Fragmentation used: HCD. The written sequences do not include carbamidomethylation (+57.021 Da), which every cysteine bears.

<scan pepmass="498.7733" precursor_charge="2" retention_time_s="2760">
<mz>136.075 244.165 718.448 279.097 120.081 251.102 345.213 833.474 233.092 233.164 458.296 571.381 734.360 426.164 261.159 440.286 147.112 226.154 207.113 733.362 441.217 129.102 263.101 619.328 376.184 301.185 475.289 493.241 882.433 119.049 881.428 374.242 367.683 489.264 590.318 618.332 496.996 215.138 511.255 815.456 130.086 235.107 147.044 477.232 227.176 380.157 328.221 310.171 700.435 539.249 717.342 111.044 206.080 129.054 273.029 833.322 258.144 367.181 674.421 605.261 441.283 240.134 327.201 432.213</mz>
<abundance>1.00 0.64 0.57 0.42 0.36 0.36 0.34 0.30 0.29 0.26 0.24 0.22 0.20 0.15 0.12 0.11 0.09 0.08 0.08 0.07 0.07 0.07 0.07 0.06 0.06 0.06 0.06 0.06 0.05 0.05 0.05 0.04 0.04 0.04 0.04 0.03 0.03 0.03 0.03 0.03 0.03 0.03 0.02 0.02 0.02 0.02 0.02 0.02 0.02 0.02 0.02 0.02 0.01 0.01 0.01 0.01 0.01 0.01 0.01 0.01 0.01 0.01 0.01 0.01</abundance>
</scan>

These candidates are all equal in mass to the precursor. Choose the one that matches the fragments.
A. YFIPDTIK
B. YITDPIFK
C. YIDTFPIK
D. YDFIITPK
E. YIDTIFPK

YDFIITPK, option D. In terms of matched b and y ions, the counts are 2 for A, 3 for B, 2 for C, 10 for D and 3 for E.

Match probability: 0.99
Explained peaks:
imm F	120.08
y1-18	129.10
y1-17	130.09
imm Y	136.08
y1	147.11
int IT	215.14
y2-18	226.15
int II	227.18
int FI-28	233.16
int DF-28	235.11
y2	244.17
a2	251.10
int FI	261.16
int DF	263.10
b2	279.10
y3-18	327.20
int IIT	328.22
y3	345.21
int FII	374.24
int DFI	376.18
b3	426.16
y4-18	440.29
y4	458.30
int FIIT	475.29
a4	511.26
b4	539.25
y5	571.38
y6-18	700.44
y6	718.45
y7	833.47